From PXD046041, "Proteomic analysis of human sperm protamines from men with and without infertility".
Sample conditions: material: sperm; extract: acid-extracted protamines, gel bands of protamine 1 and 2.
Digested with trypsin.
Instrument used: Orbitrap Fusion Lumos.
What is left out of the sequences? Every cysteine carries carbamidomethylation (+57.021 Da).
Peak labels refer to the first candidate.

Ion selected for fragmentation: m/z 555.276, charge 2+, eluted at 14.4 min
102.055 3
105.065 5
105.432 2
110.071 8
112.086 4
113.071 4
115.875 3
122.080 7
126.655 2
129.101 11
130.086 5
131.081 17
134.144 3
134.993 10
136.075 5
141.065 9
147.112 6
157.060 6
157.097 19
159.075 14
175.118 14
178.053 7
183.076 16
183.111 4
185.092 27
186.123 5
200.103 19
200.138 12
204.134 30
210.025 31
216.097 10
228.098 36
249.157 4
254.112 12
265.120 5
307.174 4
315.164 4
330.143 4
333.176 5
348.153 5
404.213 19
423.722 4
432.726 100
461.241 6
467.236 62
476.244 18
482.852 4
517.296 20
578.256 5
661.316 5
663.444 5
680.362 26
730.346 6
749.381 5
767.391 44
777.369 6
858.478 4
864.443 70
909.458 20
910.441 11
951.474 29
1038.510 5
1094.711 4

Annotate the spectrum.
| m/z | ion |
|---|---|
| 432.726 | y8++ |
| 864.443 | y8 |
| 467.236 | y9-H2O++ |
| 767.391 | y7 |
| 228.098 | b3-H2O |
| 204.134 | y2 |
| 951.474 | y9 |
| 185.092 | int. SP |
| 680.362 | y6 |
| 517.296 | y5 |
| 404.213 | y4 |
| 157.097 | int. SP-CO |
| 476.244 | y9++ |
| 131.081 | a2 |
| 159.075 | b2 |
| 129.101 | y1-H2O |
| 141.065 | b2-H2O |
| 461.241 | int. PSYL |
| 147.112 | y1 |
| 777.369 | b8 |
| 130.086 | y1-NH3 |
| 348.153 | int. PSY |
| 1038.510 | y10 |
| 749.381 | y7-H2O |
| 333.176 | y3 |
| 186.123 | y2-H2O |
| 661.316 | int. PSYLAE |
| 136.075 | Imm-Y |
| 315.164 | y3-H2O |
| 330.143 | int. PSY-H2O |
| 423.722 | y8-H2O++ |
| 102.055 | Imm-E |

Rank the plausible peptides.
* ASSPSYLAEGK (99%)

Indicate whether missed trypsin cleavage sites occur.
No site was missed.

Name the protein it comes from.
IQ domain-containing protein N (IQCN, Q9H0B3), residues 569 to 579.

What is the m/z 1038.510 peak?
You are looking at y10 at m/z 1038.510, which corresponds to the last 10 residues (SSPSYLAEGK), charge 1+.